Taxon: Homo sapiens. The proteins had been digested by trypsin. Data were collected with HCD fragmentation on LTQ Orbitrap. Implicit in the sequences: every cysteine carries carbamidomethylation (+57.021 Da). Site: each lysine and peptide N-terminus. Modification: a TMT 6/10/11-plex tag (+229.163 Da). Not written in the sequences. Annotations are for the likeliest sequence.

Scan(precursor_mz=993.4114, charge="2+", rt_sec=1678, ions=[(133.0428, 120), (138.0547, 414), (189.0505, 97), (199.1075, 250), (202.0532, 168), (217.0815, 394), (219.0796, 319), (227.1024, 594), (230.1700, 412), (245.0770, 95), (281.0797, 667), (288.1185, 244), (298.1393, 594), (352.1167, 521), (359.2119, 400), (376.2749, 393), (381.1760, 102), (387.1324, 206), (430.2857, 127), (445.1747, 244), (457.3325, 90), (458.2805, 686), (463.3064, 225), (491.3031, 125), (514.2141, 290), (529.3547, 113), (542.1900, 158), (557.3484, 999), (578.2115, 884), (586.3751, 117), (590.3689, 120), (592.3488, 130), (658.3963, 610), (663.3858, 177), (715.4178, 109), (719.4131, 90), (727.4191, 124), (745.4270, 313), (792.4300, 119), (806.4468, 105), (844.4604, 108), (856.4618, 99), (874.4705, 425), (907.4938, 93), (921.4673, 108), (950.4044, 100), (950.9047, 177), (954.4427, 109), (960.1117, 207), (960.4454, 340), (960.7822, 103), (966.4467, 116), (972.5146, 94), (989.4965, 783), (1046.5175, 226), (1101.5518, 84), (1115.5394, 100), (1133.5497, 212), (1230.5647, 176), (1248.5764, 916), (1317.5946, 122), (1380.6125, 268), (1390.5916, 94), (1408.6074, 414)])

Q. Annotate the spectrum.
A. immonium C(cam) (133.0428), internal PE-CO (199.1075), y2-CH4SO (217.0815), internal AM(+15.99) (219.0796), internal PE (227.1024), intact tag (230.1700), internal ED (245.0770), y2 (281.0797), y3-CH4SO (288.1185), internal PEA (298.1393), y3 (352.1167), b1 (359.2119), internal CPE (387.1324), a2 (430.2857), internal PEAM(+15.99) (445.1747), b2 (458.2805), y5-CH4SO (514.2141), a3 (529.3547), b3 (557.3484), y5 (578.2115), b4 (658.3963), b5-H2O (727.4191), b5 (745.4270), b6-H2O (856.4618), b6 (874.4705), b7 (989.4965), b8 (1046.5175), b9-H2O (1115.5394), b9 (1133.5497), b10-H2O (1230.5647), b10 (1248.5764), a11 (1380.6125), b11-H2O (1390.5916), b11 (1408.6074)

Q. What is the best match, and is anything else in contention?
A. EVVTSEDGSDCPEAM(+15.99)D, 99%